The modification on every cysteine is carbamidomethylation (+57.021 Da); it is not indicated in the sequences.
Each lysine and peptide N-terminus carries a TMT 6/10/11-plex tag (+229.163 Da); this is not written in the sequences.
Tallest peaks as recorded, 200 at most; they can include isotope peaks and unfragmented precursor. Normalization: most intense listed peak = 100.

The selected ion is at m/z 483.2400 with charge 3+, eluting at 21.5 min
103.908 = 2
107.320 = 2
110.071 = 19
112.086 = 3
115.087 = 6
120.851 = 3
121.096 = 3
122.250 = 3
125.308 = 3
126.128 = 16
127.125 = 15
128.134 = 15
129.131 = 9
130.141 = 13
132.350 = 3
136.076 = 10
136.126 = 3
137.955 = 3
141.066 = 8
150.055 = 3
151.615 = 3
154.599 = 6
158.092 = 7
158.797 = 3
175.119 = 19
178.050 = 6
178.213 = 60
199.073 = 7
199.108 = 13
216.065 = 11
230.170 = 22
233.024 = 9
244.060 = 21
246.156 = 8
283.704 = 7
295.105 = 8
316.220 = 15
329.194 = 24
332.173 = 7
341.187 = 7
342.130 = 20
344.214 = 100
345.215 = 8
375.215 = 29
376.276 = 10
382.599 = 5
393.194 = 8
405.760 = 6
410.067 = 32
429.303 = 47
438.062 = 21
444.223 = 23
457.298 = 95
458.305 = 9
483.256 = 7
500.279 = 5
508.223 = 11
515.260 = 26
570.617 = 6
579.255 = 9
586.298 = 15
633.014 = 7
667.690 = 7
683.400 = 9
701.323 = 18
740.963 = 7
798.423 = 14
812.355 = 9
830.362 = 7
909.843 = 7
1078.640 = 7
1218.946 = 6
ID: NIPEDAADM[+15.9949]AR (confidence 0.99)
Modifications: oxidation on M9; Chemical formula: C56[13C]4H99N16[15N]O22S; Monoisotopic mass: 1446.6976 Da; Error: +0.4 ppm; From protein: Bifunctional purine biosynthesis protein ATIC (Atic, Q9CWJ9); Position in protein: 80-90; Neutral mass: 1446.698 Da
Annotated peaks:
344.214	b1
457.298	b2
429.303	a2
515.260	y5-CH4SO
329.194	y3-CH4SO
444.223	y4-CH4SO
230.170	intact tag
342.130	int. PED
175.119	y1
701.323	y7-CH4SO
126.128	tag reporter
586.298	y6-CH4SO
128.134	tag reporter
316.220	a1
127.125	tag reporter
798.423	b5
130.141	tag reporter
508.223	y4
458.305	b2 iso1
579.255	y5
683.400	b4
129.131	tag reporter
246.156	y2
393.194	y3
345.215	b1 iso1
158.092	y1-NH3
830.362	y8-CH4SO
112.086	immonium R-NH3

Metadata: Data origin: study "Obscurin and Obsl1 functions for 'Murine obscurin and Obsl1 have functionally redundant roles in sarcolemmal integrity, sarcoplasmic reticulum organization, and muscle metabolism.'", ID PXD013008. Species sampled: Mus musculus. Experimental condition: run type: fraction series; material: tibialis anterior muscle. Digestion protease: trypsin. Instrument and fragmentation method: LTQ Orbitrap Elite, HCD.